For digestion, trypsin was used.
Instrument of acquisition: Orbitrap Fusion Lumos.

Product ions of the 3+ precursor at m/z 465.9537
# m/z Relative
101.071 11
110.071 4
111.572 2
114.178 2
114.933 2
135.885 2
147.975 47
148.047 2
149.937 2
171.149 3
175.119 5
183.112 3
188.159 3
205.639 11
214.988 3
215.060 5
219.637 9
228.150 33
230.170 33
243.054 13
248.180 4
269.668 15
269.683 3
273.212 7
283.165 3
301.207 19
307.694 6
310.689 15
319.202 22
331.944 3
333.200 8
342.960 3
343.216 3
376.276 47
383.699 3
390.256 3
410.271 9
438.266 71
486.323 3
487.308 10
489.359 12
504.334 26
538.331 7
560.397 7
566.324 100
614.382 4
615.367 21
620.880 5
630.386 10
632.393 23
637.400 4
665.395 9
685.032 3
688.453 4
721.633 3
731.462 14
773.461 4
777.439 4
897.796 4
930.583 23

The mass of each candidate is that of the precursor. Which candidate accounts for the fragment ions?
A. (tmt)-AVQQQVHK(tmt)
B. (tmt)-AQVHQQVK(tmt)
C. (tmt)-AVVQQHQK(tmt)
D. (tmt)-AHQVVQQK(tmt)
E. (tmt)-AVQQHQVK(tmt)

D, i.e. (tmt)-AHQVVQQK(tmt).

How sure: 0.99
Annotated peaks: 101.071 Imm-Q; 110.071 Imm-H; 219.637 b2²⁺; 230.170 cleaved tag; 273.212 a1; 301.207 b1; 333.200 b4²⁺; 376.276 y1; 410.271 a2; 438.266 b2; 486.323 y2-H2O; 487.308 y2-NH3; 504.334 y2; 538.331 a3; 566.324 b3; 614.382 y3-H2O; 615.367 y3-NH3; 632.393 y3; 637.400 a4; 665.395 b4; 731.462 y4